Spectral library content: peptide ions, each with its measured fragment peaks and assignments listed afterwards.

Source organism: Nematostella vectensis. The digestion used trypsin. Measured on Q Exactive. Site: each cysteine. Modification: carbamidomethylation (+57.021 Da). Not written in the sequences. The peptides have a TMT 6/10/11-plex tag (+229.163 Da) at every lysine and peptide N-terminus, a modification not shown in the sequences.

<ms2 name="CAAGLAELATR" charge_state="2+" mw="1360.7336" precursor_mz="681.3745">
<mz>102.055 110.071 112.087 113.071 115.086 116.070 120.080 136.075 140.047 143.081 150.054 155.081 157.108 158.092 167.081 173.091 175.118 175.143 183.149 185.091 185.128 188.159 201.086 211.143 212.102 230.169 241.129 248.180 259.139 268.165 269.123 276.166 276.190 287.134 287.191 304.160 307.104 314.170 317.202 330.175 347.202 351.692 356.228 362.204 369.209 376.275 387.211 390.199 390.233 400.229 433.240 440.180 443.261 447.254 451.733 460.286 461.236 474.239 504.279 509.259 513.257 532.273 537.287 541.229 569.322 582.255 589.293 633.332 635.868 650.896 674.384 684.355 690.352 702.377 723.331 729.399 739.290 773.413 777.385 780.328 785.399 830.469 874.463 890.471 897.366 901.507 902.456 936.555 972.543 1015.538 1022.646 1049.641 1086.577 1132.576 1159.704 1186.582 1187.700 1203.611 1204.608 1343.725</mz>
<intensity>17 31 9 5 11 17 5 4 20 7 3 4 3 12 2 5 69 9 5 5 4 12 7 3 3 75 3 19 15 2 3 5 7 3 5 12 5 3 3 6 4 6 3 16 4 6 13 28 4 7 7 3 3 10 5 25 14 3 4 7 3 14 3 13 4 10 19 5 3 3 4 3 10 25 3 3 5 24 36 3 4 11 5 8 2 17 51 3 25 13 4 3 9 16 3 8 3 32 100 5</intensity>
<label>"Imm-E" "" "Imm-R-17" "" "" "" "" "" "" "" "" "" "y1-18" "y1-17" "" "" "y1" "" "" "" "" "" "" "" "" "tag ion" "" "" "y2-17" "" "" "y2" "" "" "" "" "" "int. LAE" "" "y3-17" "y3" "" "" "a1" "" "" "" "b1" "" "" "a2" "" "y4-17" "" "" "y4" "b2" "" "a3" "" "" "b3" "" "" "" "" "b4" "" "" "" "a5" "" "" "b5" "" "" "" "b6" "" "" "" "y8" "a7" "" "" "y9" "b7" "" "y10" "b8" "" "" "b9" "" "" "" "" "" "" ""</label>
</ms2>
Confidence: secure, 99%

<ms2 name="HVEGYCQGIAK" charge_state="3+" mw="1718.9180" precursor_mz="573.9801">
<mz>101.071 102.055 116.016 133.043 136.075 143.117 144.011 158.092 161.037 168.076 175.118 176.159 178.064 181.060 181.097 186.087 188.159 193.097 198.087 230.170 233.091 238.081 254.149 255.108 271.085 271.176 272.069 282.144 289.096 290.183 305.160 315.258 324.100 326.182 329.090 339.233 343.253 346.117 366.225 367.228 375.272 376.275 414.180 426.290 438.302 446.308 447.312 466.296 560.395 567.343 594.336 595.338 614.322 616.413 617.417 634.349 652.359 655.352 657.365 706.406 724.417 727.464 728.448 740.402 745.475 769.417 787.427 795.454 797.410 814.431 815.422 832.449 853.491 859.453 866.432 884.444 888.478 901.470 905.504 908.532 924.523 925.520 947.458 975.453 989.518 992.479 999.563 1012.503 1026.588 1064.637 1069.523 1075.514 1082.649 1103.511 1116.542 1131.625 1146.567 1146.646 1160.532 1301.703</mz>
<intensity>12 1 5 42 43 6 2 3 2 2 11 7 12 2 3 4 2 5 2 32 1 2 2 2 1 2 3 1 10 2 1 12 1 1 4 5 4 6 1 33 1 33 2 2 3 4 100 21 16 5 1 28 1 2 41 2 62 2 3 2 2 6 10 4 7 6 48 3 2 2 38 6 1 1 1 15 2 2 2 1 5 11 11 11 2 5 1 3 1 1 2 1 79 4 1 2 3 13 11 1</intensity>
<label>"Imm-Q" "Imm-E" "" "Imm-C(cam)" "Imm-Y" "" "" "int. QG-28" "" "" "" "" "" "" "" "int. QG" "" "" "" "tag ion" "" "" "" "" "" "" "" "" "int. CQ" "" "" "" "int. YC" "" "" "a1" "" "int. CQG" "" "b1" "" "y1" "" "" "a2" "" "y2" "b2" "y3" "a3" "" "b3" "" "" "y4" "b4-18" "b4" "" "" "" "" "" "y5-17" "" "y5" "" "a5" "" "b5-18" "" "b5" "" "" "" "" "" "y6-17" "" "y6" "" "" "" "a6" "b6" "" "" "" "" "" "" "" "a7" "" "b7" "" "" "" "" "b8" ""</label>
</ms2>
Confidence: secure, 99%

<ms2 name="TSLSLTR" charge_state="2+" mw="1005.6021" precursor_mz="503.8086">
<mz>100.051 101.071 102.055 104.053 110.071 112.087 113.071 115.086 116.070 120.080 136.075 144.076 157.108 158.092 158.135 167.081 173.128 175.118 175.156 176.159 183.076 185.092 187.144 188.159 197.128 201.122 213.086 215.139 225.086 230.169 241.129 248.180 259.139 273.212 275.188 276.166 284.122 284.160 288.154 300.681 301.206 309.686 329.238 331.216 367.230 372.222 376.274 386.259 386.294 414.291 416.751 418.248 431.316 433.295 459.253 461.778 472.789 476.282 481.793 486.290 488.802 489.359 494.801 513.291 515.337 531.332 552.369 570.379 580.363 587.322 588.358 589.366 600.353 604.384 618.364 634.393 655.394 659.368 667.360 675.423 675.868 676.394 677.430 703.454 713.436 731.447 733.417 777.443 788.465 804.503 805.451 813.446 814.485 819.468 830.468 831.460 832.492 848.480 849.477 877.476</mz>
<intensity>2 4 14 2 15 15 3 6 9 6 3 10 3 20 3 4 2 85 2 15 2 9 2 10 2 8 9 3 2 62 3 5 25 3 2 6 2 2 2 2 10 2 2 11 5 3 35 4 2 4 3 14 3 2 2 4 5 5 19 2 3 16 22 2 31 21 7 15 9 4 2 6 17 6 56 3 3 2 2 7 3 11 3 8 9 28 2 16 3 2 9 3 2 2 2 11 6 26 100 2</intensity>
<label>"" "" "" "" "" "Imm-R-17" "" "" "" "" "" "" "y1-18" "y1-17" "" "" "" "y1" "" "" "" "" "" "" "" "" "" "" "" "tag ion" "" "" "y2-17" "" "" "y2" "" "" "int. SLS" "" "" "" "" "b1" "" "y3-17" "" "" "" "" "" "b2" "" "" "y4-17" "" "" "y4" "" "" "" "" "precursor-18^2" "" "" "b3" "" "" "" "" "" "y5" "b4-18" "" "b4" "" "" "y6-17" "" "" "" "y6" "" "a5" "b5-18" "b5" "" "" "" "a6" "" "" "b6-18" "" "" "" "b6" "" "" ""</label>
</ms2>
Confidence: secure, 99%

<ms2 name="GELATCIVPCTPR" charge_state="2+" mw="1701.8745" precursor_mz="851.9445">
<mz>100.103 101.071 110.071 112.087 113.071 115.087 120.080 133.043 136.075 138.055 140.047 140.081 150.054 157.108 158.135 164.047 167.081 168.065 175.118 176.159 182.057 183.148 185.103 188.159 212.138 229.166 230.095 230.169 246.126 248.180 255.144 258.090 259.196 266.078 268.129 272.171 284.089 287.190 289.094 307.104 325.115 331.142 338.182 342.199 343.253 351.201 355.194 359.137 369.208 373.218 375.168 376.274 376.710 388.238 415.251 416.233 422.215 501.322 513.252 529.317 572.359 586.275 600.353 613.274 630.301 658.409 673.404 683.391 686.400 701.401 712.339 729.370 770.421 797.436 806.437 807.912 833.437 842.455 861.430 883.504 946.519 974.515 1002.484 1045.583 1059.500 1073.583 1103.531 1130.541 1174.567 1243.620 1287.647 1316.767 1416.683 1429.686 1473.714 1500.725 1527.727 1544.751 1658.849 1684.869</mz>
<intensity>5 6 24 13 4 12 5 16 15 10 66 6 7 6 5 12 6 16 33 21 7 6 4 19 12 6 7 100 4 11 37 24 7 10 17 41 5 23 7 19 10 6 7 5 5 7 6 31 15 7 4 19 10 34 4 85 6 23 7 48 9 6 44 30 77 4 6 9 5 24 4 21 13 8 15 5 14 11 65 13 20 80 21 10 5 85 31 4 46 4 28 9 8 5 24 17 20 83 76 24</intensity>
<label>"" "" "" "Imm-R-17" "" "" "" "Imm-C(cam)" "" "" "" "" "" "y1-18" "" "" "" "" "y1" "" "" "" "" "" "" "" "int. PC-28" "tag ion" "" "" "y2-17" "int. PC" "a1" "" "" "y2" "" "b1" "" "" "" "" "" "" "" "" "" "int. PCT" "" "y3" "int. TCI" "" "" "a2" "" "b2" "" "a3" "" "b3" "a4" "" "b4" "y5-17" "y5" "" "a5" "b5-18" "" "b5" "y6-17" "y6" "" "" "" "" "a6" "y7" "b6" "" "a7" "b7" "y8" "a8" "" "b8" "y9" "" "y10" "" "y11" "" "y12" "" "" "" "" "" "" ""</label>
</ms2>
Confidence: secure, 99%